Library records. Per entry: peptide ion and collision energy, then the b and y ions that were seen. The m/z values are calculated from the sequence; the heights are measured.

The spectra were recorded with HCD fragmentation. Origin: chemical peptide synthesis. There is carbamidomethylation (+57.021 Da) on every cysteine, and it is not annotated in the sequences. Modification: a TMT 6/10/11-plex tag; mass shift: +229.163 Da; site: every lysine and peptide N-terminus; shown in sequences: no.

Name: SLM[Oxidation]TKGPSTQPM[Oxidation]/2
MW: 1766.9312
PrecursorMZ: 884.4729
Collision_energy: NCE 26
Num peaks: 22
166.05 1 y_1
263.11 29 y_2
317.20 2 b_1
391.16 2 y_3
430.29 3 b_2
577.32 1 b_3
595.35 1 b_7^2
638.87 3 b_8^2
676.30 2 y_6
678.37 2 b_4
689.39 6 b_9^2
733.32 4 y_7
753.42 100 b_10^2
801.95 4 b_11^2
1035.63 6 b_5
1090.58 2 y_8
1092.65 5 b_6
1191.62 2 y_9
1276.73 2 b_8
1377.78 4 b_9
1451.74 1 y_11
1505.84 19 b_10

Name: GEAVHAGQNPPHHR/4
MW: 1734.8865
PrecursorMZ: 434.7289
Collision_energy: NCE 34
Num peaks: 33
156.59 1 y_2^2
175.12 40 y_1
225.12 7 y_3^2
273.65 15 y_4^2
287.19 4 b_1
312.18 28 y_2
322.17 48 y_5^2
362.20 48 b_5^2
379.20 8 y_6^2
384.19 18 y_10^3
397.72 17 b_6^2
416.23 23 b_2
426.23 22 b_7^2
443.23 1 y_7^2
449.24 34 y_3
471.74 9 y_8^2
487.27 75 b_3
490.26 47 b_8^2
507.25 16 y_9^2
521.27 2 b_13^3
546.29 76 y_4
547.28 100 b_9^2
575.78 7 y_10^2
586.34 95 b_4
595.81 4 b_10^2
643.34 43 y_5
644.34 17 b_11^2
712.87 2 b_12^2
723.40 7 b_5
757.39 7 y_6
794.44 2 b_6
942.47 3 y_8
1013.50 1 y_9

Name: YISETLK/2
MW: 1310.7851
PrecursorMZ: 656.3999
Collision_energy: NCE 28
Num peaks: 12
376.28 70 y_1
393.23 100 b_1
489.36 23 y_2
506.32 69 b_2
590.41 44 y_3
593.35 21 b_3
719.45 20 y_4
722.39 37 b_4
806.48 88 y_5
823.44 21 b_5
919.57 61 y_6
936.52 20 b_6

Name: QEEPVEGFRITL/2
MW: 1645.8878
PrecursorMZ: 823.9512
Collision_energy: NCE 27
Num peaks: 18
233.15 11 y_2
358.23 50 b_1
487.27 59 b_2
502.33 5 y_4
616.31 100 b_3
649.40 6 y_5
651.34 65 b_9^2
706.42 82 y_6
707.88 22 b_10^2
758.40 42 b_11^2
812.44 22 b_5
835.47 10 y_7
941.48 63 b_6
998.50 10 b_7
1031.59 66 y_9
1145.57 7 b_8
1160.63 26 y_10
1289.67 20 y_11

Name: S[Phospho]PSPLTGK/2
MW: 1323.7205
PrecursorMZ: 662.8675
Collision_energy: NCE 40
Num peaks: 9
372.74 12 y_5^2
376.28 57 y_1
397.17 95 b_1
433.30 61 y_2
534.34 69 y_3
647.43 16 y_4
744.48 100 y_5
831.51 23 y_6
928.57 77 y_7

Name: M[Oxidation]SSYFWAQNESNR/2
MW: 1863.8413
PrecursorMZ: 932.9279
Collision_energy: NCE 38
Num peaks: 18
175.12 100 y_1
289.16 22 y_2
376.19 99 y_3
377.21 37 b_1
464.24 9 b_2
505.24 27 y_4
551.27 12 b_3
619.28 28 y_5
714.33 22 b_4
747.34 30 y_6
818.38 69 y_7
861.40 41 b_5
1004.45 59 y_8
1151.52 44 y_9
1314.59 27 y_10
1401.62 47 y_11
1488.65 50 y_12
1489.66 20 b_10

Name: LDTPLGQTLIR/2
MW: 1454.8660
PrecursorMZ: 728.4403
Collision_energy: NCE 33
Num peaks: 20
175.12 42 y_1
288.20 3 y_2
343.25 28 b_1
401.29 3 y_3
458.28 100 b_2
502.33 4 y_4
559.33 25 b_3
630.39 1 y_5
656.38 1 b_4
687.41 5 y_6
769.47 14 b_5
800.50 2 y_7
826.49 5 b_6
897.55 25 y_8
954.55 12 b_7
998.60 42 y_9
1055.59 7 b_8
1113.63 16 y_10
1168.68 6 b_9
1281.76 7 b_10

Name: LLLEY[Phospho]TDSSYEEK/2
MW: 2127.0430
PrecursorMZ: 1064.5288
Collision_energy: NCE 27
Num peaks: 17
343.25 91 b_1
376.28 75 y_1
456.34 100 b_2
505.32 41 y_2
569.42 68 b_3
634.36 20 y_3
698.46 50 b_4
797.42 15 y_4
941.49 27 b_5
971.49 84 y_6
1042.54 25 b_6
1157.57 80 b_7
1187.56 17 y_8
1430.59 36 y_9
1559.64 31 y_10
1672.72 43 y_11
1785.80 21 y_12

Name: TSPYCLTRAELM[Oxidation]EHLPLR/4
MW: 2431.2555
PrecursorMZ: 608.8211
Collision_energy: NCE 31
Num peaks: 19
175.12 31 y_1
318.20 23 y_5^2
385.26 100 y_3
418.25 15 b_2
498.34 54 y_4
604.82 46 b_8^2
635.40 23 y_5
645.65 46 b_14^3
678.37 15 b_4
683.34 23 b_15^3
704.86 38 b_10^2
753.39 15 b_17^3
761.40 38 b_11^2
764.44 15 y_6
797.94 8 y_13^2
834.92 23 b_12^2
877.96 15 y_14^2
899.44 46 b_13^2
967.97 8 b_14^2

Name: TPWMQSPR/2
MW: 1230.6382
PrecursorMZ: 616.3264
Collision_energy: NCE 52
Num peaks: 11
175.12 54 y_1
272.17 45 y_2
331.22 100 b_1
359.20 13 y_3
428.27 4 b_2
487.26 7 y_4
614.35 46 b_3
618.30 11 y_5
745.39 7 b_4
804.38 7 y_6
901.43 12 y_7

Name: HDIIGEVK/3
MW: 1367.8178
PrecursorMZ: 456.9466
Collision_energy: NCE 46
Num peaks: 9
184.12 15 b_1^2
241.63 15 b_2^2
367.23 26 b_1
376.28 32 y_1
475.34 13 y_2
482.26 100 b_2
595.34 9 b_3
604.39 2 y_3
661.41 9 y_4